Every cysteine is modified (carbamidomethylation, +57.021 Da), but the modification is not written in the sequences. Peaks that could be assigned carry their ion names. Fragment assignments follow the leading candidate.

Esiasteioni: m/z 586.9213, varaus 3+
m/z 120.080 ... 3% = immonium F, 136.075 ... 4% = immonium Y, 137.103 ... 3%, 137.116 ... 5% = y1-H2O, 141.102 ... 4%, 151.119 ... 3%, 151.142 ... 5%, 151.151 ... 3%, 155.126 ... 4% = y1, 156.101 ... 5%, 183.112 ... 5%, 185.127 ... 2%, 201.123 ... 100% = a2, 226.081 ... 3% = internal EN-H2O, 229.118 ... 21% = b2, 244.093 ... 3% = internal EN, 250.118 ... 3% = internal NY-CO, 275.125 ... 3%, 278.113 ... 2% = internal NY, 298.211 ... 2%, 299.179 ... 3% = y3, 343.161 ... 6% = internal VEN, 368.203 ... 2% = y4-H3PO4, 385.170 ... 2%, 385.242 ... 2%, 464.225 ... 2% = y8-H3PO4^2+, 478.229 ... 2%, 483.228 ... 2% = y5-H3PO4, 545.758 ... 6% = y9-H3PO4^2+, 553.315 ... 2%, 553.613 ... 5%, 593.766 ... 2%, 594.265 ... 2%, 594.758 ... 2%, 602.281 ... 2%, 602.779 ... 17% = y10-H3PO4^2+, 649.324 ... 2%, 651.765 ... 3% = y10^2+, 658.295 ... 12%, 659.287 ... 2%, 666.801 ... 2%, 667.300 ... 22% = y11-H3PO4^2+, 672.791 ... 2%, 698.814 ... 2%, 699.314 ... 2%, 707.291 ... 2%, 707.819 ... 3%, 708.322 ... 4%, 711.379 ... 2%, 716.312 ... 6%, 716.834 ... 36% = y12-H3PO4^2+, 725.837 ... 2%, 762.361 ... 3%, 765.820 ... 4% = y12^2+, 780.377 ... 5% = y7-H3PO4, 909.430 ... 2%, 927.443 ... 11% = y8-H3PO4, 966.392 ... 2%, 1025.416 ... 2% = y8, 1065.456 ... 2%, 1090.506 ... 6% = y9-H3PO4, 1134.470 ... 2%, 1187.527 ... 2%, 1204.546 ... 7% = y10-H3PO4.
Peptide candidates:
* DIVENYFMR(+10)DS(ph)GSK(+8) (0.75)
* DIVENYFMR(+10)DSGS(ph)K(+8) (0.25)
The fragments leave the site open.
Protein match: Transcription intermediary factor 1-beta (TRIM28, Q13263)
Taxon: Homo sapiens
Measured neutral mass: 1757.742 Da

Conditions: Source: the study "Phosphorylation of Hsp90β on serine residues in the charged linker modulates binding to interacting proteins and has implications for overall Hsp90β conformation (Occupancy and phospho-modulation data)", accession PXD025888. Species of origin: Homo sapiens. Acquisition instrument: Orbitrap Fusion.